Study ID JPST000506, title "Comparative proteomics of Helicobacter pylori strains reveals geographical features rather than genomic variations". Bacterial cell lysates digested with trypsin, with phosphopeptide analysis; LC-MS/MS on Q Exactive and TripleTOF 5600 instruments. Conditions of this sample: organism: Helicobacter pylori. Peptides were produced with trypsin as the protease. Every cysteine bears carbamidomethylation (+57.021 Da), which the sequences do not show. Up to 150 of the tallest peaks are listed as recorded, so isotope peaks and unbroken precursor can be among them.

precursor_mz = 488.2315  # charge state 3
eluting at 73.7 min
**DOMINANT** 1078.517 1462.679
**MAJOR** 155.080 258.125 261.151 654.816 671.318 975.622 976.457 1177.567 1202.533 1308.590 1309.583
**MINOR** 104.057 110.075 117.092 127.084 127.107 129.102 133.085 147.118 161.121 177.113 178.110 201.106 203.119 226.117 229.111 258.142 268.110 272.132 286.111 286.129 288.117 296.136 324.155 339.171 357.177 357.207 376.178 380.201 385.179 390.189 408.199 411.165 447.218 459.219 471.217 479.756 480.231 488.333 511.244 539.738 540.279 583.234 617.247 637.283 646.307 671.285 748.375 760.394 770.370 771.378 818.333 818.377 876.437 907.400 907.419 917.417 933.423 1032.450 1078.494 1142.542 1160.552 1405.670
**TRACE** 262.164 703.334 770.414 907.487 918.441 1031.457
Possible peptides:
  GPMVGNHVSHAN(deam)NK (95%)
Mass error: -3.8 ppm | Intensity explained: 51% | Cleavages seen: 11 of 13 | Protein: Large ribosomal subunit protein bL28 (rpmB, A0A086RV70) | Position in protein: 11-24 | Taxon: Helicobacter pylori | Neutral mass: 1461.673 Da
Assigned peaks:
ion	m/z
a2	127.08
y1-H2O	129.10
b2	155.08
a3	258.13
y2	261.15
b3-H2O	268.11
int SHA	296.14
y3	376.18
int VGNH	408.20
y4	447.22
y9²⁺	511.24
y12-NH3²⁺	646.31
y12²⁺	654.82
y6	671.32
y13²⁺	703.33
y7	770.37
y8	907.42
y10	1078.49
y11-NH3	1160.55
y11	1177.57
b12	1202.53
y12	1308.59
y12 13C	1309.58
y13	1405.67
p	1462.68